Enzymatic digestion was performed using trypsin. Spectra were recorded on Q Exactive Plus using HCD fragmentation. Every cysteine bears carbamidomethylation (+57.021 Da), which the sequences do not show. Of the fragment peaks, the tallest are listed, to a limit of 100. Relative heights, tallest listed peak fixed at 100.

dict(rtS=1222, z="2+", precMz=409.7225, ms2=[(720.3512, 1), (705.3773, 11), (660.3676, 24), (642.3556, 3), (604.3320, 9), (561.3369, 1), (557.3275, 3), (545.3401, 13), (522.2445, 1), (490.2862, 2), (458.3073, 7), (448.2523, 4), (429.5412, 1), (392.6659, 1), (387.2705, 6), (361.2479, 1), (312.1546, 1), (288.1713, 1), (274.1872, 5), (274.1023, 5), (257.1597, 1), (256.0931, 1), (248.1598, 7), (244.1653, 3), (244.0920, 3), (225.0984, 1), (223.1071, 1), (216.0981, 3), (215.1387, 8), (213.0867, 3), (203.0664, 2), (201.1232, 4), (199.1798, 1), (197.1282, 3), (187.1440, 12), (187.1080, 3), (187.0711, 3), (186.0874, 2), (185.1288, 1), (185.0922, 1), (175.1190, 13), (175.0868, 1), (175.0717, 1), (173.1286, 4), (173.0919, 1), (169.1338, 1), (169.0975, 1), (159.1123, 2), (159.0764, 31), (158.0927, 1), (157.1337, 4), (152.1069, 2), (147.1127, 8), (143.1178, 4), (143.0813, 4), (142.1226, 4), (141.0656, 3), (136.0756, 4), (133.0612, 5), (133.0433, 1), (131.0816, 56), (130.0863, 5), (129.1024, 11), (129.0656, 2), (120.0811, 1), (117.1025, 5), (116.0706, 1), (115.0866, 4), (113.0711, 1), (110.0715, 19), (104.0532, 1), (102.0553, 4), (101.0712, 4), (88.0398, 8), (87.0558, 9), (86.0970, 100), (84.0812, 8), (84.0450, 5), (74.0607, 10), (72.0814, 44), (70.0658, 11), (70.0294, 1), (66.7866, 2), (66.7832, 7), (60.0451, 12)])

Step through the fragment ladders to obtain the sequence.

The precursor at m/z 409.7225, charge 2+, has a neutral mass of 817.430 Da.

y fragments, read from the C-terminus, starting with one water and one proton (19.018):
y1 175.1190: +156.1012 = R
y2 274.1872: +99.0682 = V
y3 387.2705: +113.0833 = L/I
y4 458.3073: +71.0368 = A
y5 545.3401: +87.0328 = S
y6 660.3676: +115.0275 = D
The gap from the last y ion to the whole peptide (MH+) is 158.07, which corresponds to a gap consistent with A + S, or G + T

In the b series, reading runs from the N-terminus and begins at a proton (1.007):
b2 159.0764: +158.0691 = a gap consistent with A + S, or G + T
b3 274.1023: +115.0259 = D

Putting the steps together: (158.0691 Da)DSALVR. This is not a full sequence. I and L are not distinguished.

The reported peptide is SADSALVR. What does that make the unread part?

- SA: calculated 158.069, observed 158.0691
The peptide's calculated mass is 817.429 Da.

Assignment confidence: 99%
Assignments: a1 = 60.0451; imm. V = 72.0814; imm. L/I = 86.0970; imm. D = 88.0398; a2 = 131.0816; b2-H2O = 141.0656; int. AL-CO = 157.1337; y1-NH3 = 158.0927; b2 = 159.0764; int. DS-CO = 175.0717; y1 = 175.1190; int. AL = 185.1288; int. AD = 187.0711; int. DS = 203.0664; b3-H2O = 256.0931; y2-NH3 = 257.1597; b3 = 274.1023; y2 = 274.1872; y3 = 387.2705; y4 = 458.3073; y5 = 545.3401; y6-H2O = 642.3556; y6 = 660.3676